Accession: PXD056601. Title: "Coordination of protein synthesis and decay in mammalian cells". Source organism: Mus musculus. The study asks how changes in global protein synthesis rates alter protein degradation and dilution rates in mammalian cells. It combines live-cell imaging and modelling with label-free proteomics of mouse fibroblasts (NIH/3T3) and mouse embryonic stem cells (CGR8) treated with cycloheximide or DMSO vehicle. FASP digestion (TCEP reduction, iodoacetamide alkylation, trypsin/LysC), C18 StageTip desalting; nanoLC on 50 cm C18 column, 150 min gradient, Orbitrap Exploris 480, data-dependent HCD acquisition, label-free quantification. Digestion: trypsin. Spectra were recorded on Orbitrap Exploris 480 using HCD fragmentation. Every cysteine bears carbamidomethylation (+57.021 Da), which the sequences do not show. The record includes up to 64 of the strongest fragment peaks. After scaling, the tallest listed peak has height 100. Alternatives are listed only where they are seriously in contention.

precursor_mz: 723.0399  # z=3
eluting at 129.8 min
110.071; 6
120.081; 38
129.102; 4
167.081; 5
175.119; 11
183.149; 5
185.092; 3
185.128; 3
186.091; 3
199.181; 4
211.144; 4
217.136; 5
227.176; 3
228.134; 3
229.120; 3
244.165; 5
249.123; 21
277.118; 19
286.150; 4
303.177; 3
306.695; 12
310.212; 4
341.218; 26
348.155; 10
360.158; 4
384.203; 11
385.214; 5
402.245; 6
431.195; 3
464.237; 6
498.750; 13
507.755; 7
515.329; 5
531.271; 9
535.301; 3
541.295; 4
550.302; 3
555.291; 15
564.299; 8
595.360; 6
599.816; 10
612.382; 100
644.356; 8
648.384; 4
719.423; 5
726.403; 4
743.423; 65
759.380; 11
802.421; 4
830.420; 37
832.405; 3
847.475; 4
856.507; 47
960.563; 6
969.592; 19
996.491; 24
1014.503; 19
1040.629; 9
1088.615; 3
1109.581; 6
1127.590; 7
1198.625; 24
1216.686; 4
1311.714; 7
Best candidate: FEAMLDLMQQLQALGHPPK
Reliability: 0.99
Monoisotopic mass: 2166.0966 Da; Error: +0.6 ppm; Share of listed intensity explained: 22%; Bonds covered: 11 of 18; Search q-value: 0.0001; Organism: Mus musculus; Order not fixed by the main ion series: F1-E2, M4-M8, G15-H16, P18-K19
Marked peaks:
mz,ion
120.081,imm(F)
341.218,y3
249.123,a2
277.118,b2
348.155,b3
110.071,imm(H)
960.563,y9
244.165,y2
719.423,y7
360.158,int MLD
847.475,y8
129.102,y1-H2O
648.384,y6
1216.686,y11
1088.615,y10
431.195,int AMLD
535.301,y5
Apparently also in the isolation window: FVHFIDAPSLALIMPIVQR/3 at m/z 723.07, with y1 175.119, y2 303.177, b3 384.203, y3 402.245, y4 515.329, b4 531.271, y5 612.382, b5 644.356, y6 743.423, b6 759.380, b7 830.420, y7 856.507, y8 969.592, b9 1014.503, y9 1040.629, b10 1127.590, b11 1198.625, b12 1311.714